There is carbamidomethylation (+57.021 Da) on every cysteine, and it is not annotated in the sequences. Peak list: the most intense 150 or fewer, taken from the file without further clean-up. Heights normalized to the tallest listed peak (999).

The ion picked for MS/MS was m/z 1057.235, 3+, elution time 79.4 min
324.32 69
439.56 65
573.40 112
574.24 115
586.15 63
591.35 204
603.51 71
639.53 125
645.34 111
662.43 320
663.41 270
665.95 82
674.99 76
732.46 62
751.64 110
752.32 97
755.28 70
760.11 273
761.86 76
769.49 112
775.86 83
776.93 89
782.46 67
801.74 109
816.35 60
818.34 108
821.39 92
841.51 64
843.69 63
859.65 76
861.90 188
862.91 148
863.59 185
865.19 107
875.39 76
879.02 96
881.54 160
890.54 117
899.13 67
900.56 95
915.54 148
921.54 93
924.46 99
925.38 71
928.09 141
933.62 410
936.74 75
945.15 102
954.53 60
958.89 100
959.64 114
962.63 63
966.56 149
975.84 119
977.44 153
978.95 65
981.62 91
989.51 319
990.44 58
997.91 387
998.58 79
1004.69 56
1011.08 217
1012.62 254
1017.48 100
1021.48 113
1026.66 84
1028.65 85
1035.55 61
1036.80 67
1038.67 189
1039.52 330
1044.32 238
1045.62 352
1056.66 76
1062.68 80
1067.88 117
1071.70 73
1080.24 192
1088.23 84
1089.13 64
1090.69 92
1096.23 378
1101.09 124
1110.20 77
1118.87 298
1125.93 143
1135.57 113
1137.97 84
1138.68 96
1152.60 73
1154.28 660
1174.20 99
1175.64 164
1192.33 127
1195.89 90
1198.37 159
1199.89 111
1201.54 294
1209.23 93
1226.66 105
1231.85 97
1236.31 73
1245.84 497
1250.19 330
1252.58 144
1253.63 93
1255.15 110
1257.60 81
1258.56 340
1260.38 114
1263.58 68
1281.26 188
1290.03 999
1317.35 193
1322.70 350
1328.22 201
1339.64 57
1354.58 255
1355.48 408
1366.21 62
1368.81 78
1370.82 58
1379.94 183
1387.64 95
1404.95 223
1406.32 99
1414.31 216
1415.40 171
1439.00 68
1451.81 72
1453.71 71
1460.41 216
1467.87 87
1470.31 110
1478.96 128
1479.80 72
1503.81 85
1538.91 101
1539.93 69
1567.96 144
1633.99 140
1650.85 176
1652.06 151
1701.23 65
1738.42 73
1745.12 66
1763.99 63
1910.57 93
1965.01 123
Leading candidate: NVQ[+0.9840]ALEIELQSQLALKQSLEASLAETEGR (30%); or N[+0.9840]VQALEIELQSQLALKQSLEASLAETEGR (15%); or NVQALEIELQSQ[+0.9840]LALKQSLEASLAETEGR (15%); or NVQALEIELQ[+0.9840]SQLALKQSLEASLAETEGR (10%)
Too few site-determining ions to place the modification firmly.
Measured neutral mass: 3168.683 Da
Assigned peaks (top candidate):
574.24	y5-NH3+
591.35	y5+
645.34	y6-NH3+
662.43	y6+
760.11	y14++
769.49	b7+
816.35	y15++
890.54	b16++
915.54	y9-H2O+
933.62	y9+
954.53	b17++
989.51	b18-H2O++ or b18-NH3++
997.91	b18++
1045.62	b19-H2O++ or y10-NH3+
1062.68	y10+
1080.24	y20++
1110.20	b20-H2O++
1154.28	b21++
1175.64	y11+
1198.37	b22++
1201.54	y22++
1226.66	b11+
1245.84	b23-H2O++
1255.15	b23++
1257.60	y23++
1290.03	b24++
1354.58	b12+ or b25++
1414.31	y26++
1467.87	b13+
1478.96	y27++
1538.91	b14+
1539.93	b14+ 13C

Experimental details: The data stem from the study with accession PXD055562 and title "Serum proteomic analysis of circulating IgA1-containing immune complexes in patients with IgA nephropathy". The sample comes from Homo sapiens. Sample details: material: blood serum. Protein digestion was performed with trypsin. Spectrometer: LTQ Orbitrap Velos. Expect fragment mass errors of up to 0.5 m/z.